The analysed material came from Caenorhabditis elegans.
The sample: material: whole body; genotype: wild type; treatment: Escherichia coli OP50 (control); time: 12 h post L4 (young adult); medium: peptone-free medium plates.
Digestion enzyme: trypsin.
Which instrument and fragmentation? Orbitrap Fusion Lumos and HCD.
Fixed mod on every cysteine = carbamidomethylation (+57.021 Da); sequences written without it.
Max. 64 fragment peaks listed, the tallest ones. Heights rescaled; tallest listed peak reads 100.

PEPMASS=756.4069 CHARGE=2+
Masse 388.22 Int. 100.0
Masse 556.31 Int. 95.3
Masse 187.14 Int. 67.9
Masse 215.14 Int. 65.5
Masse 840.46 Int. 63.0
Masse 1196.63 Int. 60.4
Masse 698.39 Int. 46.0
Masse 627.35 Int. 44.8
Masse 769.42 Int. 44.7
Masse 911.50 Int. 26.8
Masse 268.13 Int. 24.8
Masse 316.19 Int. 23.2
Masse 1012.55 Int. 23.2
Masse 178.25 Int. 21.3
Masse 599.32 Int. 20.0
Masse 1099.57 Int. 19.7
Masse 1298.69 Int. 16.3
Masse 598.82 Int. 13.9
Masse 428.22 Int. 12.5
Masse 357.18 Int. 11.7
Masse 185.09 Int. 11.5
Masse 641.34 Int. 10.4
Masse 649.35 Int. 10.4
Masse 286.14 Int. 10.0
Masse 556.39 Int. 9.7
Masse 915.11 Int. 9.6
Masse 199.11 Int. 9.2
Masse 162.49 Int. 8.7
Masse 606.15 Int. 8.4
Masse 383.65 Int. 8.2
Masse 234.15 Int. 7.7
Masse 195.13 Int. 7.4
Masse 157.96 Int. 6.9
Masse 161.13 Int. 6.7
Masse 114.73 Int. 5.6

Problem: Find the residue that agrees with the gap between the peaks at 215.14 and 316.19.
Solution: With a residue mass of 101.05, threonine (T) matches the gap of 101.05.

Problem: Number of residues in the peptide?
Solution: Number of residues: 17.

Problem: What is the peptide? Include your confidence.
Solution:
- TITPSTAAAAAPAPGSK	99%

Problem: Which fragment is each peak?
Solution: y2 at 234.15; y4 at 388.22; y6 at 556.31; y7 at 627.35; y8 at 698.39; y9 at 769.42; y10 at 840.46; y11 at 911.50; y12 at 1012.55; y13 at 1099.57; y14 at 1196.63; y14^2 at 598.82; y15^2 at 649.35; b2 at 215.14; b3 at 316.19; a2 at 187.14; int(PS) at 185.09; int(TP) at 199.11; int(TPS-18) at 268.13; int(TPS) at 286.14; int(PSTA) at 357.18; int(PSTAA) at 428.22; y14^2 isotope at 599.32